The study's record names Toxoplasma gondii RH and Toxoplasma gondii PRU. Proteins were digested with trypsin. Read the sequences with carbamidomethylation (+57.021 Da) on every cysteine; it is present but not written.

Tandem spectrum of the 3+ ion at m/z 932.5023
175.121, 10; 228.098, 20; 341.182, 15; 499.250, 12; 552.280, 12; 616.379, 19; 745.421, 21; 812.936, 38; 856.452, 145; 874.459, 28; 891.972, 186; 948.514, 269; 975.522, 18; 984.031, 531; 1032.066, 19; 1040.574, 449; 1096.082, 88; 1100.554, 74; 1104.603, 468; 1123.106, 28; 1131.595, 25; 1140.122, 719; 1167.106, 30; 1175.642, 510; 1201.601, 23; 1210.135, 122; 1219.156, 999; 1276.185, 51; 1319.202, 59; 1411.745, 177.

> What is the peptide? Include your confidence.
ASSLSAAQLALASGRPLTPEEEAELKR (0.99)

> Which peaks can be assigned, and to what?
175.121 = y1, 616.379 = y5, 745.421 = y6, 874.459 = y7, 1100.554 = y9, 1201.601 = y10, 1411.745 = y12, 812.936 = y14++, 856.452 = y15++, 891.972 = y16++, 948.514 = y17++, 984.031 = y18++, 1040.574 = y19++, 1104.603 = y20++, 1140.122 = y21++, 1175.642 = y22++, 1219.156 = y23++, 975.522 = y18-NH3++, 1032.066 = y19-NH3++, 1096.082 = y20-NH3++, 228.098 = b3-H2O, 341.182 = b4-H2O, 499.250 = b6-H2O

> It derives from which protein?
AP2 domain transcription factor AP2X-1 (TGVEG_227900, V4ZKE7, Toxoplasma gondii), residues 1078 to 1104; the same sequence is also encoded elsewhere (other genes: 1).